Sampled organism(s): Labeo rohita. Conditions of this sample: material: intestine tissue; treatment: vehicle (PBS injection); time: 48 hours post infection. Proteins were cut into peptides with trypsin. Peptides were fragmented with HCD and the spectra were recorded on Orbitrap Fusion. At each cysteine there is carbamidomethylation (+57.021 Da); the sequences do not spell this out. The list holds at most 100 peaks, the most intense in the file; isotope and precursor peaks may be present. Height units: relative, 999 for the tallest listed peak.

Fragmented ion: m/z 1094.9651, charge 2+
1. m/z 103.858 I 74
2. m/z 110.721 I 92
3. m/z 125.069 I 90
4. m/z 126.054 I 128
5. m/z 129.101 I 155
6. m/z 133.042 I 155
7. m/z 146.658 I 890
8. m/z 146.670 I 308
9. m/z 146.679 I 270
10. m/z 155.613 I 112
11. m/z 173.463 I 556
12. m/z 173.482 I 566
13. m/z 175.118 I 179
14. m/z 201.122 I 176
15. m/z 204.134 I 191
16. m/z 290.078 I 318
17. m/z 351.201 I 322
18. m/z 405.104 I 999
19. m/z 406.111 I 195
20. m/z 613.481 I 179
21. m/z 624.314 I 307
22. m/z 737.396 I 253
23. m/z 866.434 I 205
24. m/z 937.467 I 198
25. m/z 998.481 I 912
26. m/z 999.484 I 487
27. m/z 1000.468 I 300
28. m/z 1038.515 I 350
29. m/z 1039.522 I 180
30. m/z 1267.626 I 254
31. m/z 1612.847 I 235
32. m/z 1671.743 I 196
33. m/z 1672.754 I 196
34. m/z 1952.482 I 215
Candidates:
  CEDIDECTQTAEICIFGK	99%
Chemical formula: C89H141N23O35S3
Calculated mass: 2187.9123 Da
Intensity explained: 44%
Bonds covered: 11 of 17
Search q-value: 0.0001
Organism: Labeo rohita
Neutral mass: 2187.916 Da
Order taken from the database: C1-E2, D5-C7, T8-Q9, C14-I15, G17-K18
Marked peaks: 405.104 = b3; 1038.515 = y9; 351.201 = y3; 290.078 = b2; 624.314 = y5; 1267.626 = y11; 737.396 = y6; 866.434 = y7; 937.467 = y8; 1671.743 = y14; 1672.754 = y14 isotope; 406.111 = b3 isotope; 204.134 = y2; 1039.522 = y9 isotope; 133.042 = a1; 129.101 = y1-H2O